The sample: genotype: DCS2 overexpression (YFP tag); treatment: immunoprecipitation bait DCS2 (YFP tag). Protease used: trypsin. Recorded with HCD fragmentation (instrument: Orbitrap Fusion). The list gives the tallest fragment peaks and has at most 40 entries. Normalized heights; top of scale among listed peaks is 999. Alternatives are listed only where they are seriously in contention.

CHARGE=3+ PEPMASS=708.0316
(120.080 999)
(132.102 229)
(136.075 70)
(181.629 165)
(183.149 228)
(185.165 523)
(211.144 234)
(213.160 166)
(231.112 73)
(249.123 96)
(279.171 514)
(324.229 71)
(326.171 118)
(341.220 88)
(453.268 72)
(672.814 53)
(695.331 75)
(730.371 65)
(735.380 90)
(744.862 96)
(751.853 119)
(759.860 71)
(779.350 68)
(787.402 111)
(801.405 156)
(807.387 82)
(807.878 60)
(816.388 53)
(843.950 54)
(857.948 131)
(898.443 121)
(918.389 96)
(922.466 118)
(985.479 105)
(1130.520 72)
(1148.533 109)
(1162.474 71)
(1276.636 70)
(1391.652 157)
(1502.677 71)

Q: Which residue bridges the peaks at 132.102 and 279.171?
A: gap=147.069; residue=phenylalanine (F); residue mass=147.068

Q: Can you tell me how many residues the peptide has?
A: Its length is 17 residues.

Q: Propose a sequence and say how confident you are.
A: {"VIQQEHYSYKDPIIEFL": "firm, 99%"}

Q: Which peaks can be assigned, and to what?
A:
Imm-F 120.08
y1 132.10
Imm-Y 136.08
internal PI-CO 183.15
a2 185.17
internal PI 211.14
b2 213.16
y2 279.17
internal PII 324.23
internal DPI 326.17
b3 341.22
b6 735.38
b12++ 744.86
b13++ 801.41
b14++ 857.95
b7 898.44
b15++ 922.47
b8 985.48
b9-H2O 1130.52
b9 1148.53
b10 1276.64
b11 1391.65